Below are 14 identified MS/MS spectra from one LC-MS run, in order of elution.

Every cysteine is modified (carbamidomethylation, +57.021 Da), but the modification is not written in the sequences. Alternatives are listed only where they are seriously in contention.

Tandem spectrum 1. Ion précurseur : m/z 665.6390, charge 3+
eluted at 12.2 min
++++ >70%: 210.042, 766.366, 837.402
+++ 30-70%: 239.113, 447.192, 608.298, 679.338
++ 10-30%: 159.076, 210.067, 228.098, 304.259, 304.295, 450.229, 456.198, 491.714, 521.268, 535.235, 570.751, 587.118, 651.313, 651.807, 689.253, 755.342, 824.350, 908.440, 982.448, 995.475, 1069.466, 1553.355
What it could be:
  THPSSSSASSASAASASASSTR (90%)
Monoisotopic mass: 1993.8937 Da
Explained intensity: 65%
Fragment matches: y4 450.229 | y5 521.268 | y6 608.298 | y7 679.338 | y8 766.366 | y9 837.402 | y10 908.440 | y11 995.475 | b2 239.113 | b9-H2O 824.350 | b10-H2O(2+) 456.198 | b11-H2O(2+) 491.714 | b12-H2O(2+) 535.235 | b13-H2O(2+) 570.751 | SA internal 159.076

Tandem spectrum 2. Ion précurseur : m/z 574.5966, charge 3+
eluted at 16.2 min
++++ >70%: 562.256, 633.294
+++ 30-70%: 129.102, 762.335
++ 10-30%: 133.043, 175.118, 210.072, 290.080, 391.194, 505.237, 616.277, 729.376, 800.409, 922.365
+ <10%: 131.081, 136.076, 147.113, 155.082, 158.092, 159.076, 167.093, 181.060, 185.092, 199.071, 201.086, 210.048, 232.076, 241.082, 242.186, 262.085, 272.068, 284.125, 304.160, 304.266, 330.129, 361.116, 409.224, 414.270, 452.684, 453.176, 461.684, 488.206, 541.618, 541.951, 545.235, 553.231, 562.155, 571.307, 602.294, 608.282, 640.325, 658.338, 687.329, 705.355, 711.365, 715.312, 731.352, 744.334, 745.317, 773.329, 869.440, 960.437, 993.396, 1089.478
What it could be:
  LKEEASAACEAGNSER (98%)
Monoisotopic mass: 1720.7686 Da
Explained intensity: 75%
Fragment matches: y1 175.118 | y2 304.160 | y3 391.194 | y4 505.237 | y5 562.256 | y6 633.294 | y7 762.335 | y8 922.365 | y8(2+) 461.684 | y9 993.396 | b2 242.186 | b5 571.307 | b6 658.338 | b7 729.376 | b8 800.409 | b9 960.437 | b10 1089.478 | y1-NH3 158.092 | y4-NH3 488.206 | y5-NH3 545.235 | y7-H2O 744.334 | y7-NH3 745.317 | y8-H2O(2+) 452.684 | y8-NH3(2+) 453.176 | b6-H2O 640.325 | b7-H2O 711.365 | AS-CO internal 131.081 | AS internal 159.076 | EA internal 201.086 | AC internal 232.076 | CE-CO internal 262.085 | CE-H2O internal 272.068 | CE internal 290.080 | EEA internal 330.129 | ACE internal 361.116 | immonium C(cam) 133.043

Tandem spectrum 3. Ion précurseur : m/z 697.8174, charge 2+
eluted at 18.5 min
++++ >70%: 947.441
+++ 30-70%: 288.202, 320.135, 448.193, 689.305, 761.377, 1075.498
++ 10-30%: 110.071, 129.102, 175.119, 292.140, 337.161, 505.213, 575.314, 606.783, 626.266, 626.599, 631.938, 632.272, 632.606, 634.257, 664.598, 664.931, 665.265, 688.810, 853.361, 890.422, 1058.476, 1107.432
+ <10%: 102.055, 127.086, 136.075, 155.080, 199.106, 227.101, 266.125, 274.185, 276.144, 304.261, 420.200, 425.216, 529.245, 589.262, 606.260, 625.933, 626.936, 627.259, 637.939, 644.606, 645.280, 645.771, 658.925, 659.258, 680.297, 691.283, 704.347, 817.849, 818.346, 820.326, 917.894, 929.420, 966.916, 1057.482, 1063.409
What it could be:
  (-17.03)-QAHQGEGESAEIR (99%)
Monoisotopic mass: 1393.6222 Da
Explained intensity: 68%
Fragment matches: y1 175.119 | y2 288.202 | y5 575.314 | y7 761.377 | y8 890.422 | y9 947.441 | y10 1075.498 | y11(2+) 606.783 | b3 320.135 | b4 448.193 | b5 505.213 | b6 634.257 | b7 691.283 | b8 820.326 | b11 1107.432 | y10-H2O 1057.482 | y10-NH3 1058.476 | y10-H2O(2+) 529.245 | a2 155.080 | a3 292.140 | a4 420.200 | a6 606.260 | parent-H2O(2+) 688.810 | parent-NH3(2+) 689.305 | HQ internal 266.125 | AHQ internal 337.161 | immonium E 102.055 | immonium H 110.071

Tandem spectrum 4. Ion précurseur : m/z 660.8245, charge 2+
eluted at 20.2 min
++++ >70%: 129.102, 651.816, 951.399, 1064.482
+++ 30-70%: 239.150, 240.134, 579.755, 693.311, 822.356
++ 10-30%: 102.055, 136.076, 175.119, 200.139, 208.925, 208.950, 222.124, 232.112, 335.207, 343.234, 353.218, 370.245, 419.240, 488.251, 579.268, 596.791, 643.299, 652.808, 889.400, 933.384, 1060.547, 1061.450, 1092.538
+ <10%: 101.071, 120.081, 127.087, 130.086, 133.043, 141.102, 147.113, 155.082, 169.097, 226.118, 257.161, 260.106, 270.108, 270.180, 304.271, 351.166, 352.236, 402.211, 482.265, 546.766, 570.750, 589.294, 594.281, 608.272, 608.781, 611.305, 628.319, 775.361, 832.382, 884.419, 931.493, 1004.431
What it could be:
  QKIEENCPFR (99%)
Monoisotopic mass: 1319.6292 Da
Explained intensity: 56%
Fragment matches: y1 175.119 | y3 419.240 | y4 579.268 | y5 693.311 | y6 822.356 | y7 951.399 | y8 1064.482 | y9(2+) 596.791 | b2 257.161 | b3 370.245 | y3-NH3 402.211 | y7-H2O 933.384 | b2-H2O 239.150 | b2-NH3 240.134 | b3-H2O 352.236 | b3-NH3 353.218 | b4-NH3 482.265 | b5-NH3 611.305 | a1 101.071 | parent-H2O(2+) 651.816 | immonium E 102.055 | immonium F 120.081 | immonium C(cam) 133.043
Further peaks fit a co-eluting peptide: YPGDGGDATPSER, charge 2, m/z 661.29; its peaks: y5 589.294 | y7 775.361 | y8 832.382 | y9 889.400 | y10 1004.431 | y11 1061.450

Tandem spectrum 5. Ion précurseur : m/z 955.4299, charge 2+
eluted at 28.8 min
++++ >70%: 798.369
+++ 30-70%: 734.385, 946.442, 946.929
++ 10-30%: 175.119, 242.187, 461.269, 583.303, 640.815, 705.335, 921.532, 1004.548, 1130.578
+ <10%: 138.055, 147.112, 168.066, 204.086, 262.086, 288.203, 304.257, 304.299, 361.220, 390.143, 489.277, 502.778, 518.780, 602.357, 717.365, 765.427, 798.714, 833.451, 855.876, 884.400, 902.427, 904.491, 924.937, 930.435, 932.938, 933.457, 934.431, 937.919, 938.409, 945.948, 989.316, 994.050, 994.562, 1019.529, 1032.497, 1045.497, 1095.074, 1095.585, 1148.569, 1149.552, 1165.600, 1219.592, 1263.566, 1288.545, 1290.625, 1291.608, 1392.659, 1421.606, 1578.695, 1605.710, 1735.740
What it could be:
  AAGDGEEDEDRYLQSVR (99%)
Monoisotopic mass: 1908.8450 Da
Explained intensity: 48%
Fragment matches: y1 175.119 | y3 361.220 | y4 489.277 | y5 602.357 | y6 765.427 | y7 921.532 | y8(2+) 518.780 | y9 1165.600 | y9(2+) 583.303 | y10(2+) 640.815 | y11(2+) 705.335 | y13(2+) 798.369 | y14(2+) 855.876 | y15(2+) 884.400 | b16 1735.740 | y7-NH3 904.491 | y8-NH3 1019.529 | y9-NH3 1148.569 | y11-NH3 1392.659 | y13-NH3 1578.695 | parent-NH3(2+) 946.929

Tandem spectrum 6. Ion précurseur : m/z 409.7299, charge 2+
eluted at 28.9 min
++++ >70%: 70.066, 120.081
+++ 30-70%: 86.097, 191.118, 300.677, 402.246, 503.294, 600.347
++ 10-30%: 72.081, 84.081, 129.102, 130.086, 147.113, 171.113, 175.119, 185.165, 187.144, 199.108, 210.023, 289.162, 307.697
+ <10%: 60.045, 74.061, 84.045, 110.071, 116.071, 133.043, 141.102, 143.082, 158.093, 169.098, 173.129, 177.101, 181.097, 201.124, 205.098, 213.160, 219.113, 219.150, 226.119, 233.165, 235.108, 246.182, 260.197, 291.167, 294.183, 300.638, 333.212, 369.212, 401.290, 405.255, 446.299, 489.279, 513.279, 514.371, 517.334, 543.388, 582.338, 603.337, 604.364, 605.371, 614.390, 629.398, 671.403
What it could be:
  AFPTLGGR (99%)
Monoisotopic mass: 817.4446 Da
Explained intensity: 64%
Fragment matches: y1 175.119 | y3 289.162 | y4 402.246 | y5 503.294 | y6 600.347 | y6(2+) 300.677 | b2 219.113 | y1-NH3 158.093 | y6-H2O 582.338 | a2 191.118 | LG internal 171.113 | PT-H2O internal 181.097 | PT internal 199.108 | PTLG internal 369.212 | immonium P 70.066 | immonium T 74.061 | immonium L/I 86.097 | immonium F 120.081

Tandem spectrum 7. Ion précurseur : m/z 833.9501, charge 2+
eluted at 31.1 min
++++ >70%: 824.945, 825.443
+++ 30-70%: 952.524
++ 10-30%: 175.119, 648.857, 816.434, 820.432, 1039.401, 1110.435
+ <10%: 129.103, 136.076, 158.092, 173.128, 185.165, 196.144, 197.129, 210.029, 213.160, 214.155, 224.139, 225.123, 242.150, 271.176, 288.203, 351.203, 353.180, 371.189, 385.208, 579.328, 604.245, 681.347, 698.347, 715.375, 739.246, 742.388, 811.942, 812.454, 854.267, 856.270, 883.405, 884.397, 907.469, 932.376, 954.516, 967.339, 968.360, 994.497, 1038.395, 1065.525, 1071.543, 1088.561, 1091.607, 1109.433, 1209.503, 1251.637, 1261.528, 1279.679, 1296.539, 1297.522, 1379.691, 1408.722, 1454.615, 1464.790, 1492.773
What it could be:
  QLESTRPLYYQLR (99%)
Monoisotopic mass: 1665.8839 Da
Explained intensity: 64%
Fragment matches: y1 175.119 | y2 288.203 | y4 579.328 | y5 742.388 | y7 952.524 | y10(2+) 648.857 | b2 242.150 | b3 371.189 | b6 715.375 | b9 1088.561 | b10 1251.637 | b11 1379.691 | b12 1492.773 | y1-NH3 158.092 | y2-NH3 271.176 | y8-NH3 1091.607 | y10-NH3 1279.679 | y11-NH3 1408.722 | b2-H2O 224.139 | b2-NH3 225.123 | b3-H2O 353.180 | b6-NH3 698.347 | b9-NH3 1071.543 | b11-H2O(2+) 681.347 | a2 214.155 | a12 1464.790 | parent-H2O(2+) 824.945 | parent-NH3(2+) 825.443 | immonium Y 136.076

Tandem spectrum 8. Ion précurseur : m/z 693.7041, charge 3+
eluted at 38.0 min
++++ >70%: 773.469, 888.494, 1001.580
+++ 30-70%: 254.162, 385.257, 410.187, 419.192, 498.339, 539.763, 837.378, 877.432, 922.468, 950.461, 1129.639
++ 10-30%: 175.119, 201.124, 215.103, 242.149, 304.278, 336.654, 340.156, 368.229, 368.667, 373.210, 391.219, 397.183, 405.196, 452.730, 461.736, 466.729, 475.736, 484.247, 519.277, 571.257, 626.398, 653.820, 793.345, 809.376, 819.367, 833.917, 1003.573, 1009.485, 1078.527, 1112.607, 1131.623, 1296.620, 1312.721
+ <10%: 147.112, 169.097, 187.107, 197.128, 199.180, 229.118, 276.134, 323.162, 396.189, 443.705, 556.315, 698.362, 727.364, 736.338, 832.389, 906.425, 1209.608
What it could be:
  RPHQCGTIQLDFQLPIR (99%)
Monoisotopic mass: 2078.0844 Da
Explained intensity: 75%
Fragment matches: y1 175.119 | y3 385.257 | y4 498.339 | y5 626.398 | y6 773.469 | y7 888.494 | y8 1001.580 | y9 1129.639 | b2 254.162 | b3 391.219 | b4 519.277 | b5(2+) 340.156 | b6 736.338 | b6(2+) 368.667 | b7 837.378 | b7(2+) 419.192 | b8 950.461 | b8(2+) 475.736 | b9 1078.527 | b9(2+) 539.763 | b11(2+) 653.820 | b12(2+) 727.364 | y3-NH3 368.229 | y9-NH3 1112.607 | y9-H2O(2+) 556.315 | b3-H2O 373.210 | b3-H2O(2+) 187.107 | b7-H2O 819.367 | b7-H2O(2+) 410.187 | b8-H2O(2+) 466.729 | a8 922.468 | LD-CO internal 201.124 | LD internal 229.118 | IQ internal 242.149 | FQ internal 276.134

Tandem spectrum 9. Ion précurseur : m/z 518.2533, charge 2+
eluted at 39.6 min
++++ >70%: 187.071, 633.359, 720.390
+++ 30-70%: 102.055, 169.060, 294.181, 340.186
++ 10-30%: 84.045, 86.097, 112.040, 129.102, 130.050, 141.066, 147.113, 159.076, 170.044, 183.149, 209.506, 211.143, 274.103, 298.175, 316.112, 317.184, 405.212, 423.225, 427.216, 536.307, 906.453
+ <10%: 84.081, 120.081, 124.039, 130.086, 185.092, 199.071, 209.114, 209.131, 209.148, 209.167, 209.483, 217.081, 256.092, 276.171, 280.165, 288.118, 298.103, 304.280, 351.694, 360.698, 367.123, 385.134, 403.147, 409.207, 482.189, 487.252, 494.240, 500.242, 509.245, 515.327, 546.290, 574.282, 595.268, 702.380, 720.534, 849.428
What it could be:
  (+42.01)-SGESPLEFK (99%)
Monoisotopic mass: 1034.4920 Da
Explained intensity: 86%
Fragment matches: y1 147.113 | y2 294.181 | y3 423.225 | y4 536.307 | y5 633.359 | y5(2+) 317.184 | y6 720.390 | y6(2+) 360.698 | y7 849.428 | y8 906.453 | b1 130.050 | b2 187.071 | b3 316.112 | b4 403.147 | y1-H2O 129.102 | y1-NH3 130.086 | y2-H2O 276.171 | y3-H2O 405.212 | y6-H2O 702.380 | y6-H2O(2+) 351.694 | b2-H2O 169.060 | b3-H2O 298.103 | b4-H2O 385.134 | b5-H2O 482.189 | b6-H2O 595.268 | a1 102.055 | a2 159.076 | a3 288.118 | parent-H2O(2+) 509.245 | PL-CO internal 183.149 | SP internal 185.092 | ES-H2O internal 199.071 | PL internal 211.143 | ES internal 217.081 | GES-H2O internal 256.092 | GES internal 274.103 | SPL-H2O internal 280.165 | SPL internal 298.175 | PLE internal 340.186 | ESPL internal 427.216 | PLEF internal 487.252 | immonium E-H2O 84.045 | immonium K-NH3 84.081 | immonium L/I 86.097 | immonium F 120.081

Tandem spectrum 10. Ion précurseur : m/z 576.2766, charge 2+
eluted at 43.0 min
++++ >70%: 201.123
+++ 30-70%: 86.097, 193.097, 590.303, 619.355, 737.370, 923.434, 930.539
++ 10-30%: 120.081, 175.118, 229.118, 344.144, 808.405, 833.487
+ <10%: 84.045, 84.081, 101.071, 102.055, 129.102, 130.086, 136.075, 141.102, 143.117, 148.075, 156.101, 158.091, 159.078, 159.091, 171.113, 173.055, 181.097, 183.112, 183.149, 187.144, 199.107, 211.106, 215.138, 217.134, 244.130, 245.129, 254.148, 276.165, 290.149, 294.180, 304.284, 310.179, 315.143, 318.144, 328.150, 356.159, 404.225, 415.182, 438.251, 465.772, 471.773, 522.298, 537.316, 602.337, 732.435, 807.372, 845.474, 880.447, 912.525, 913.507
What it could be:
  DIDAFWQTR (99%)
Monoisotopic mass: 1150.5407 Da
Explained intensity: 55%
Fragment matches: y1 175.118 | y2 276.165 | y3 404.225 | y4 590.303 | y5 737.370 | y6 808.405 | y7 923.434 | b2 229.118 | b3 344.144 | b4 415.182 | y1-NH3 158.091 | b2-H2O 211.106 | a2 201.123 | WQ internal 315.143 | immonium Q-NH3 84.045 | immonium L/I 86.097 | immonium Q 101.071 | immonium F 120.081 | immonium W 159.091

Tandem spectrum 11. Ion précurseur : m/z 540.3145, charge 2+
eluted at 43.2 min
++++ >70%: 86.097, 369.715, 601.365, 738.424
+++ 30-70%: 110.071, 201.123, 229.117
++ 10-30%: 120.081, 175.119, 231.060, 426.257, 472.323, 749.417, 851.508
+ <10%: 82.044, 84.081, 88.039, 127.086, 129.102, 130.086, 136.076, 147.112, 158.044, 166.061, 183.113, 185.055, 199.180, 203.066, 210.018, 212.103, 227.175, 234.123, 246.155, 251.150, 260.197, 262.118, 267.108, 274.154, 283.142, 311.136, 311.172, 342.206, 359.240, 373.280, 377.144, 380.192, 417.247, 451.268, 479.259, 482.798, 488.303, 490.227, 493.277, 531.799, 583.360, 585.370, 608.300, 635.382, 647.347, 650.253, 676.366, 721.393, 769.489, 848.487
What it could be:
  DLIHEILAR (99%)
Monoisotopic mass: 1078.6135 Da
Explained intensity: 76%
Fragment matches: y1 175.119 | y2 246.155 | y3 359.240 | y4 472.323 | y5 601.365 | y6 738.424 | y6(2+) 369.715 | y7 851.508 | y7(2+) 426.257 | y8(2+) 482.798 | b2 229.117 | b4 479.259 | b5 608.300 | b6 721.393 | y5-H2O 583.360 | a1 88.039 | a2 201.123 | a4 451.268 | parent-NH3(2+) 531.799 | LI-CO internal 199.180 | LI internal 227.175 | IH internal 251.150 | HE internal 267.108 | IHE internal 380.192 | LIHE internal 493.277 | immonium L/I 86.097 | immonium H 110.071

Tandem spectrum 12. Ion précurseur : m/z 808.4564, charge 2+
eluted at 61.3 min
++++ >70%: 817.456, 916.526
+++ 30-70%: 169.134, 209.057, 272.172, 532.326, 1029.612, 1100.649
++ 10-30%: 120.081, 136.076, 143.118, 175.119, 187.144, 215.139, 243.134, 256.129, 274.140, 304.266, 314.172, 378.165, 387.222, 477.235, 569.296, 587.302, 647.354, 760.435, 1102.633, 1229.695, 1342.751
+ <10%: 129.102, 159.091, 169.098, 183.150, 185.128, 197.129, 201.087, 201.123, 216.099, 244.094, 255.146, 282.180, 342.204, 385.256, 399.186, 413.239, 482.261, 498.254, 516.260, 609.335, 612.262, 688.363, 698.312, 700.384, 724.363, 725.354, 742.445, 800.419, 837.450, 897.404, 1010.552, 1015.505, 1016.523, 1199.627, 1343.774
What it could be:
  SSVLEAIVGLDFLPR (99%)
Monoisotopic mass: 1614.8981 Da
Explained intensity: 66%
Fragment matches: y1 175.119 | y2 272.172 | y3 385.256 | y4 532.326 | y5 647.354 | y6 760.435 | y7 817.456 | y8 916.526 | y9 1029.612 | y10 1100.649 | y11 1229.695 | y12 1342.751 | b3 274.140 | b4 387.222 | b5 516.260 | b6 587.302 | b7 700.384 | y2-NH3 255.146 | y7-NH3 800.419 | b3-H2O 256.129 | b5-H2O 498.254 | b6-H2O 569.296 | AI internal 185.128 | EA internal 201.087 | LE-CO internal 215.139 | LE internal 243.134 | LEA internal 314.172 | VLE internal 342.204 | VLEA internal 413.239 | immonium F 120.081

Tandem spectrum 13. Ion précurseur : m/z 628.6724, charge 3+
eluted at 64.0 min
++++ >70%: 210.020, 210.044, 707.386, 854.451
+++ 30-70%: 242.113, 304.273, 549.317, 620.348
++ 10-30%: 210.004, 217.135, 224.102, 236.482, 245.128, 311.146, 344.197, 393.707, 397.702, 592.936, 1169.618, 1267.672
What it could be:
  ASTIPFVSNLFSAFLNR (90%)
Monoisotopic mass: 1882.9941 Da
Explained intensity: 48%
Fragment matches: y4 549.317 | y5 620.348 | y6 707.386 | y7 854.451 | y11 1267.672 | b3-H2O 242.113 | PF-CO internal 217.135 | PF internal 245.128 | PFV internal 344.197

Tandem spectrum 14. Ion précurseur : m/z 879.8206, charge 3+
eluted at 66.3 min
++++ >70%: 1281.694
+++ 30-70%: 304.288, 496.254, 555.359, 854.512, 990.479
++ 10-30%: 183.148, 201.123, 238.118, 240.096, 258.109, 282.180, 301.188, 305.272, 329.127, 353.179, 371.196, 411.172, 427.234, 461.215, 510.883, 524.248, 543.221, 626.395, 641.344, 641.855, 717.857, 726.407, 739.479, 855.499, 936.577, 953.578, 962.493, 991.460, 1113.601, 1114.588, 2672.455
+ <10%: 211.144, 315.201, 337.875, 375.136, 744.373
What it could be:
  EQLFPFSLPALLPACVDLAPVAIR (90%)
Monoisotopic mass: 2636.4400 Da
Explained intensity: 54%
Fragment matches: y5 555.359 | y6 626.395 | y7 739.479 | y8 854.512 | y9 953.578 | y10 1113.601 | y12 1281.694 | y12(2+) 641.344 | b2 258.109 | b3 371.196 | b8 962.493 | b2-H2O 240.096 | b3-H2O 353.179 | b6-H2O 744.373 | LP-CO internal 183.148 | SL internal 201.123 | LP internal 211.144 | LPA internal 282.180 | PAC internal 329.127 | PACVD internal 543.221

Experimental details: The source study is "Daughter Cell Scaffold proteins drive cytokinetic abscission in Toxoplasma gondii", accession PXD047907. Taxonomy: Toxoplasma gondii GT1. The study characterises Daughter Cell Scaffold proteins (DCS1, DCS2, PP2A-B2/DCS3) needed for cytokinetic abscission in Toxoplasma gondii tachyzoites. HA-tagged auxin-degradable strains and the parental Tir1 strain were used in anti-HA co-immunoprecipitations, with input and bound fractions analysed by mass spectrometry to find interacting partners. Peptides were produced with trypsin as the protease. Data acquired on Q Exactive.